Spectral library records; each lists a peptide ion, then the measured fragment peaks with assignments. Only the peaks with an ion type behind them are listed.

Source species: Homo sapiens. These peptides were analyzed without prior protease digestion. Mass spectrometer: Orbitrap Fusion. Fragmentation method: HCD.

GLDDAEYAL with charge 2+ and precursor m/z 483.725
(84.04, 3) [imm. E-H2O]
(86.10, 100) [imm. L/I]
(88.04, 2) [imm. D]
(102.05, 3) [imm. E]
(132.10, 58) [y1]
(136.08, 25) [imm. Y]
(143.12, 42) [a2]
(159.08, 3) [internal DA-CO]
(171.11, 15) [b2]
(173.09, 2) [internal AE-CO]
(185.13, 2) [y2-H2O]
(187.07, 4) [internal DA]
(201.09, 6) [internal AE]
(201.12, 3) [internal LD-CO]
(203.14, 17) [y2]
(207.11, 5) [internal YA-CO]
(229.12, 3) [internal LD]
(231.06, 6) [internal DD]
(235.11, 8) [internal YA]
(286.14, 5) [b3]
(302.10, 6) [internal DDA]
(316.11, 4) [internal DAE]
(364.15, 3) [internal AEY]
(366.20, 7) [y3]
(401.17, 3) [b4]
(431.14, 3) [internal DDAE]
(454.19, 3) [b5-H2O]
(472.20, 4) [b5]
(479.18, 3) [internal DAEY]
(495.25, 2) [y4]
(583.24, 3) [b6-H2O]
(601.25, 12) [b6]
(746.30, 5) [b7-H2O]
(764.31, 17) [b7]
(807.35, 3) [a8]
(817.33, 8) [b8-H2O]
(835.35, 31) [b8]
Posterior probability: 99%

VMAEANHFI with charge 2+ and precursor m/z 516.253
(84.04, 15) [imm. E-H2O]
(86.10, 100) [imm. L/I]
(102.05, 10) [imm. E]
(104.05, 22) [imm. M]
(110.07, 38) [imm. H]
(120.08, 13) [imm. F]
(132.10, 26) [y1]
(203.12, 59) [a2]
(231.12, 30) [b2]
(302.15, 7) [b3]
(416.23, 8) [y3]
(730.35, 11) [y6]
(801.39, 65) [y7]
(932.43, 10) [y8]
Posterior probability: 99%

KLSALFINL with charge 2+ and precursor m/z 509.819
(84.08, 28) [imm. K-NH3]
(86.10, 100) [imm. L/I]
(87.06, 12) [imm. N]
(120.08, 25) [imm. F]
(132.10, 25) [y1]
(173.13, 6) [internal LS-CO]
(183.11, 4) [internal LS-H2O]
(201.12, 3) [internal LS]
(214.19, 3) [a2]
(224.18, 2) [b2-H2O]
(228.13, 11) [y2-H2O]
(229.12, 17) [y2-NH3]
(233.17, 7) [internal LF-CO]
(242.19, 4) [b2]
(246.15, 35) [y2]
(254.15, 4) [internal LSA-H2O]
(261.16, 5) [internal LF]
(272.16, 9) [internal LSA]
(329.22, 3) [b3]
(342.20, 4) [y3-NH3]
(359.23, 6) [y3]
(375.20, 3) [internal FIN]
(385.25, 2) [internal LSAL]
(387.25, 4) [b7++]
(400.26, 5) [b4]
(419.23, 7) [internal SALF]
(444.27, 9) [b8++]
(485.35, 6) [a5]
(489.27, 2) [y4-NH3]
(495.33, 3) [b5-H2O]
(500.81, 5) [parent-H2O++]
(501.31, 9) [parent-NH3++]
(506.30, 9) [y4]
(513.34, 26) [b5]
(632.41, 9) [a6]
(642.40, 4) [b6-H2O]
(660.41, 51) [b6]
(745.50, 4) [a7]
(773.49, 48) [b7]
(870.51, 3) [b8-NH3]
(887.54, 27) [b8]
Posterior probability: 99%